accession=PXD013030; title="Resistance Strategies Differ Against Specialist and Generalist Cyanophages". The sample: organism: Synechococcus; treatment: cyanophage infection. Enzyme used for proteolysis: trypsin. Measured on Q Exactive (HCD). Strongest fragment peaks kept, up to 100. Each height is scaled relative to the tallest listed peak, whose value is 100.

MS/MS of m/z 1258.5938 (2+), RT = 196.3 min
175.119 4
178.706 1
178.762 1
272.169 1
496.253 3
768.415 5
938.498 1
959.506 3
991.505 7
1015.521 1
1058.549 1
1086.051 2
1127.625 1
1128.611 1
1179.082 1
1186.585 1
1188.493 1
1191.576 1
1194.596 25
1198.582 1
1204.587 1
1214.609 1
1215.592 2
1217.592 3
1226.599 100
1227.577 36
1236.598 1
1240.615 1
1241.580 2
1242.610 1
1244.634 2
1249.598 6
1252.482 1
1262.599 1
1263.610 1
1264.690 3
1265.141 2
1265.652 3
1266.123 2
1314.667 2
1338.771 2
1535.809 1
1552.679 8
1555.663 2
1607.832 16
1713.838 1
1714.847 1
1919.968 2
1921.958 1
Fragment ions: 175.119: y1+ +R | 496.253: y4+ +SAY | 938.498: y8+ | 1264.690: y11+ +NLV | 1535.809: y13+ +RD | 768.415: y13++ | 991.505: y17++ | 1252.482: b11+ | 959.506: y17-CH4SO++ | 1188.493: b11-CH4SO+ | 1226.599: prec-CH4SO++ | 1249.598: prec-H2O++
Proposed peptide: ANSM[+15.9949]DIAM[+15.9949]DRDNLVTVIESAYR
Certainty: fairly high
Alternatives: none in contention
Theoretical neutral mass: 2515.1683 Da
Explained intensity: 50%
Backbone bonds with an ion: 6 of 21
Precursor neutral mass: 2515.173 Da